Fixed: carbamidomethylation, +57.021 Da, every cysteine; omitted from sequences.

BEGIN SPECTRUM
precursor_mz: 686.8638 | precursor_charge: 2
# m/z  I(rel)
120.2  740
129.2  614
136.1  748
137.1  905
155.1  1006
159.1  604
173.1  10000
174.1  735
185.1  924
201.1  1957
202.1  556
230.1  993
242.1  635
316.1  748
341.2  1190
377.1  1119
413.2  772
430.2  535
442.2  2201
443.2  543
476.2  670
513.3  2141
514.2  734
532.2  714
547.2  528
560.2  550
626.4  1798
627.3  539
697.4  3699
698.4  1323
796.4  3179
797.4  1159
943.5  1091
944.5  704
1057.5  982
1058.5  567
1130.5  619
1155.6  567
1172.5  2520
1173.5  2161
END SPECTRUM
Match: TVDNFVALATGEK[+8.0142] (confident)
PTMs: a heavy SILAC label on K13
Chemical formula: C54[13C]6H97N13[15N]2O21
Monoisotopic mass: 1371.7125 Da
Mass error: +0.4 ppm
Protein: Peptidyl-prolyl cis-trans isomerase B (PPIB, P23284)
Residues: 72-84
Species: Homo sapiens
Measured neutral mass: 1371.713 Da
Order not shown by the fragments: T1-V2, G11-E12
Explained peaks: a2 173.1, y7 697.4, y8 796.4, y11 1172.5, y4 442.2, y11 M+1 1173.5, y5 513.3, b2 201.1, y6 626.4, y7 M+1 698.4, y3 341.2, y8 M+1 797.4, y9 943.5, y1 155.1, y10 1057.5, y1-H2O 137.1, b4-NH3 413.2, b3 316.1, Imm-F 120.2, y5 M+1 514.2, y9 M+1 944.5, y11-NH3 1155.6, y10 M+1 1058.5, b5-NH3 560.2, y4 M+1 443.2, y6 M+1 627.3, b4 430.2

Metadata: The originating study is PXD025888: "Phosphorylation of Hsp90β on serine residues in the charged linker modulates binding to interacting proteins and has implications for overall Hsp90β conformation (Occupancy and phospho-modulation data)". The sample derives from Homo sapiens. What were the spectra measured on? Orbitrap Fusion. The fragment scans are low resolution (about ±0.5 m/z).